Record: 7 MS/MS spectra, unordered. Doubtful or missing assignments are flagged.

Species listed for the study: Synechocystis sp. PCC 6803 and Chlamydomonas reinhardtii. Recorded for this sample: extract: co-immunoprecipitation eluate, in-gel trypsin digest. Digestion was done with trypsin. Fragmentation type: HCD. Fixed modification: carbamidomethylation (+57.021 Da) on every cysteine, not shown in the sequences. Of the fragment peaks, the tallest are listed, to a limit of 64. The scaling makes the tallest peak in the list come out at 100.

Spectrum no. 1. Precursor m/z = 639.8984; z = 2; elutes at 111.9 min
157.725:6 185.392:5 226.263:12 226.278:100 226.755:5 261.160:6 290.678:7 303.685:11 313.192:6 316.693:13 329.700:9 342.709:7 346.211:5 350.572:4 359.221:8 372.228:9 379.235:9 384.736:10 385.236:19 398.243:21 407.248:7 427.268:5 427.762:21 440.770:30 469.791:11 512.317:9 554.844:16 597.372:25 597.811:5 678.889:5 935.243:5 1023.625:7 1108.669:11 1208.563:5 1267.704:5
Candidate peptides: unidentified

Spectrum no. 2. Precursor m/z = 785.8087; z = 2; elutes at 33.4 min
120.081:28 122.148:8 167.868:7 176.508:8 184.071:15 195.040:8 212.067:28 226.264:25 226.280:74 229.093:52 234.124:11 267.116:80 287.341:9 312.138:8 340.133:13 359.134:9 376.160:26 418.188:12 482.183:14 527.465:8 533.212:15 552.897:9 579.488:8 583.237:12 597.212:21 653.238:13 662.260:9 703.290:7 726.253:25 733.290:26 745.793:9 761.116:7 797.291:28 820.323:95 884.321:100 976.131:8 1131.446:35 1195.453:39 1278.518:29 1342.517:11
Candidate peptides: none found

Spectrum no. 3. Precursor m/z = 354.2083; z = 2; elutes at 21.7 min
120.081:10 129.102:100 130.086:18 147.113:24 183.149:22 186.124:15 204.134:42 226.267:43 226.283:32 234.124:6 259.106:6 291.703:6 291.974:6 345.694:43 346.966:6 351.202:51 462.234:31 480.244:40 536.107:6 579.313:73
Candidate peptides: not identified

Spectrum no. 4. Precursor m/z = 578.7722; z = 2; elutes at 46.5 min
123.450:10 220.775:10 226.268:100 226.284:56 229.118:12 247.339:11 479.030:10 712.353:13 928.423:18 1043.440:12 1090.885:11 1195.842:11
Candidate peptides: {"LDSEYDISSK": 0.90}
Chemical formula: C49H77N11O21 | Explained intensity: 20% | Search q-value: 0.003 | Source protein: Uncharacterized protein (CHLRE_12g551100v5, A0A2K3D656)
Annotated peaks:
123.450 10 ?
220.775 10 ?
226.268 100 ?
226.284 56 ?
229.118 12 b2
247.339 11 ?
479.030 10 ?
712.353 13 y6
928.423 18 y8
1043.440 12 y9
1090.885 11 ?
1195.842 11 ?

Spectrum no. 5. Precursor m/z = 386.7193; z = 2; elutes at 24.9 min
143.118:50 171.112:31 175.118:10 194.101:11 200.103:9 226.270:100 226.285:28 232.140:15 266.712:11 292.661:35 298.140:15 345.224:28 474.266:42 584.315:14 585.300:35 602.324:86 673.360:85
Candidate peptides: {"VAQELGR": 0.99}
Chemical formula: C32H57N11O11 | Explained intensity: 73% | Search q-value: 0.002 | Source protein: POPLD domain-containing protein (CHLRE_04g214690v5, A0A2K3DTS7)
Annotated peaks:
143.118 50 a2
171.112 31 b2
175.118 10 y1
194.101 11 ?
200.103 9 int. AQ
226.270 100 ?
226.285 28 ?
232.140 15 y2
266.712 11 ?
292.661 35 y5-H2O(2+)
298.140 15 ?
345.224 28 y3
474.266 42 y4
584.315 14 y5-H2O
585.300 35 y5-NH3
602.324 86 y5
673.360 85 y6

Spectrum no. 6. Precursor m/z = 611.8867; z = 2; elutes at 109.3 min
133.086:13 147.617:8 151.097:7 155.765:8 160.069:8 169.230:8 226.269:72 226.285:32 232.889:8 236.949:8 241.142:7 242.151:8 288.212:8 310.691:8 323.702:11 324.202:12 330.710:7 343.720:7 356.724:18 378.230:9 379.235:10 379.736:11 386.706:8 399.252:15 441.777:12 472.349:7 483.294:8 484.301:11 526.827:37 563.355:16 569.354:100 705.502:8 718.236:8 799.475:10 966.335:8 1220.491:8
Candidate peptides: unknown

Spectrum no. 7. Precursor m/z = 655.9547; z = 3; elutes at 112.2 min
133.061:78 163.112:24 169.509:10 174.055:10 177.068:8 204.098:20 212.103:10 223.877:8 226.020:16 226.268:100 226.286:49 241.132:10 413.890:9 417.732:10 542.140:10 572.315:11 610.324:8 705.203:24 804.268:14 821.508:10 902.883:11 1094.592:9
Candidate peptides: no reliable match